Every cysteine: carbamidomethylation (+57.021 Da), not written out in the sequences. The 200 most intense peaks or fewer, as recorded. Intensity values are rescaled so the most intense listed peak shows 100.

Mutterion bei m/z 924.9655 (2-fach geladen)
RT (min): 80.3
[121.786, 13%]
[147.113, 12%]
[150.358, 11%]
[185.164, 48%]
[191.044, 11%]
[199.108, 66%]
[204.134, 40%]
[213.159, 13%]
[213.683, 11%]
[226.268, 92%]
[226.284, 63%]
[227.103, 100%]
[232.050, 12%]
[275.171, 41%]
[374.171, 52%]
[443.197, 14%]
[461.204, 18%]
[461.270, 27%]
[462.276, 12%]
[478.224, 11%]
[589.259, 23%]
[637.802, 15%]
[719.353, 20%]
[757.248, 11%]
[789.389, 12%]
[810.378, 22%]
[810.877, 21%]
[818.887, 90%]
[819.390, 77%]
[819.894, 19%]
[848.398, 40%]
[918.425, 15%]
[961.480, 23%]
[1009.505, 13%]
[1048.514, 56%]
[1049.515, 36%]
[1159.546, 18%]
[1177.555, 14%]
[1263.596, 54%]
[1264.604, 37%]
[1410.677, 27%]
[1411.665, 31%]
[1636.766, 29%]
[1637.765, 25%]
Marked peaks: 227.103 = internal-PE | 818.887 = y15++ | 819.390 = y15++ iso1 | 199.108 = internal-PE-CO | 1048.514 = y10 | 1263.596 = y12 | 374.171 = internal-PEF | 185.164 = a2 | 275.171 = y3 | 204.134 = y2 | 848.398 = y8 | 1264.604 = y12 iso1 | 1049.515 = y10 iso1 | 1636.766 = y15 | 1410.677 = y13 | 461.270 = y5 | 1637.765 = y15 iso1 | 589.259 = internal-PEFSQ | 961.480 = y9 | 810.378 = y15-NH3++ | 810.877 = y15-NH3++ iso1 | 719.353 = y7 | 819.894 = y15++ iso2 | 1159.546 = y11-NH3 | 461.204 = internal-PEFS | 213.159 = b2 | 147.113 = y1 | 462.276 = y5 iso1
Candidate: LVPEFSQSLEEESVAGK (0.99)
Formula: C81H129N19O30
Calculated monoisotopic mass: 1847.9153 Da
Error: +0.6 ppm
Share of listed intensity explained: 75%
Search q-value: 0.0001
Protein: Coatomer subunit delta (CHLRE_02g089100v5, A8I901)
Location: 89-105
Precursor neutral mass: 1847.916 Da
Order taken from the database: L1-V2, P3-E4, S6-Q7, S13-V14

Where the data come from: Species in the dataset: Synechocystis sp. PCC 6803 and Chlamydomonas reinhardtii. Recorded for this sample: extract: co-immunoprecipitation eluate, in-gel trypsin digest. Digested with trypsin. The technique used to fragment the peptides was HCD.